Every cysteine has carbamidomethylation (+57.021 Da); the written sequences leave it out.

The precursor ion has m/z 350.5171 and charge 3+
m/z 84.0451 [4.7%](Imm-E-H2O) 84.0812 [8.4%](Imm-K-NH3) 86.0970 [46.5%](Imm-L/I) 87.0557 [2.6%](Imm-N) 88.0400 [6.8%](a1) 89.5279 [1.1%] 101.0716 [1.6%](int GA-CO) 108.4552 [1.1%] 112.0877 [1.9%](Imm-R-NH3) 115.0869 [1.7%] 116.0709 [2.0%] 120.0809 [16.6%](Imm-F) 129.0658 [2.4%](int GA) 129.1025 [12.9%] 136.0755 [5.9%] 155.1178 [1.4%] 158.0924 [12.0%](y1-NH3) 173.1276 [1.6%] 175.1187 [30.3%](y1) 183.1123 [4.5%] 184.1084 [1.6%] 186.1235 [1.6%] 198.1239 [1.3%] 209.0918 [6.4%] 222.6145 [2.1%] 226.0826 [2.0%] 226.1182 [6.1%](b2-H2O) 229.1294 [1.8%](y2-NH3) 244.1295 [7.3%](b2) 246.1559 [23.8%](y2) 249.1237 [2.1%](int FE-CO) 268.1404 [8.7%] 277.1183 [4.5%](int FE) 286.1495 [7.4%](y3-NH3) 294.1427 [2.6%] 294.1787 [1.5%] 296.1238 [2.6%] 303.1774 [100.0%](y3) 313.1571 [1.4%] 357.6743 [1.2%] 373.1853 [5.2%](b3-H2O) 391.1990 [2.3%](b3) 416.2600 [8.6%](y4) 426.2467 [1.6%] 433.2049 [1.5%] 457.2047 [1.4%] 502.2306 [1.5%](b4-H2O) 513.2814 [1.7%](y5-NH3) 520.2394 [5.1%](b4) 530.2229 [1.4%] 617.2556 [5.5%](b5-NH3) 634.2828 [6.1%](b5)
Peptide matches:
1. DKFENLGAR: 98%
PTMs: none
Chemical formula: C45H72N14O15
Monoisotopic mass: 1048.5302 Da
Precursor error: -0.7 ppm
Matched intensity: 82%
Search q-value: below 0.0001
Precursor neutral mass: 1048.529 Da

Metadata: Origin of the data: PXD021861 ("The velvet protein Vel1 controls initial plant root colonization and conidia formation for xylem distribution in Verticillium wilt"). The analysed material came from Verticillium dahliae JR2. Experimental condition: strain: JR2; material: mycelium; medium: potato dextrose medium; time: 72 h growth; extract: GFP-Trap affinity pull-down. The sample was digested using trypsin. The measurements were made on Q Exactive HF. These are deconvoluted peaks, so an ion of higher charge, the precursor included, can appear at its 1+ m/z.